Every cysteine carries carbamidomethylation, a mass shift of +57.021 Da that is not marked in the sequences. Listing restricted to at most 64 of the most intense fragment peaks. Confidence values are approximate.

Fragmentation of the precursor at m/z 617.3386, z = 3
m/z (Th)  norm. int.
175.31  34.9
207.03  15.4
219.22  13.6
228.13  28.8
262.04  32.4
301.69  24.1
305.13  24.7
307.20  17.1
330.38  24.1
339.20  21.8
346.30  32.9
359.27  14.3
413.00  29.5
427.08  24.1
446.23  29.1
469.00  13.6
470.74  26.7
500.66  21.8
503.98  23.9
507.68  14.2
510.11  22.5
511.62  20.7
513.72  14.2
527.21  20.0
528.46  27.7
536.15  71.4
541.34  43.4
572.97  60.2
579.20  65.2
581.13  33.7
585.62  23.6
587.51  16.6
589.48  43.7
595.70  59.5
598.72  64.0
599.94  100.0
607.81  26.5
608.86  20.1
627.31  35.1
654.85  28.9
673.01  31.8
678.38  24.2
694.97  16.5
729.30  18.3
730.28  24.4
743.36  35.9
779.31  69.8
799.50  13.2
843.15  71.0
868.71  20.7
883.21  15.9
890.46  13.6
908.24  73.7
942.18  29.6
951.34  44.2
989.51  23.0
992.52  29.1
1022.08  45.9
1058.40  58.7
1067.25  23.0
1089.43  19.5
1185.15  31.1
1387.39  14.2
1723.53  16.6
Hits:
- IFLTGPTLVETVDVAM[Oxidation]K | strong, 90%
Share of listed intensity explained: 31% | Bond coverage: 8 of 16 | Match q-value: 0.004
Ion assignments: 908.24: y_8, 536.15: b_10^2, 843.15: b_8 or b_16-H2O^2, 779.31: y_7, 579.20: y_5, 743.36: b_14^2, 627.31: b_12-H2O^2, 346.30: a_3, 942.18: b_9, 413.00: b_8-H2O^2, 730.28: b_7, 678.38: y_6, 503.98: y_9^2, 868.71: y_16^2, 527.21: b_10-H2O^2

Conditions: The analysed material came from Trichococcus patagoniensis. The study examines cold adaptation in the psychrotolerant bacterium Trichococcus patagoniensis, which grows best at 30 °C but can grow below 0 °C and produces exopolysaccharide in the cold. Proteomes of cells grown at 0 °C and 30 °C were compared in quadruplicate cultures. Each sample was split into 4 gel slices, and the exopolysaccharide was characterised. The sample: strain: DSM 18806T; material: cells; treatment: growth at 30 °C; extract: French press lysate, in-gel tryptic digest; fraction: gel slice b. Protein digestion was performed with trypsin. The instrument was LTQ Orbitrap, and the fragmentation method was CID. Fragment masses are of low resolution, good to about 0.5 m/z.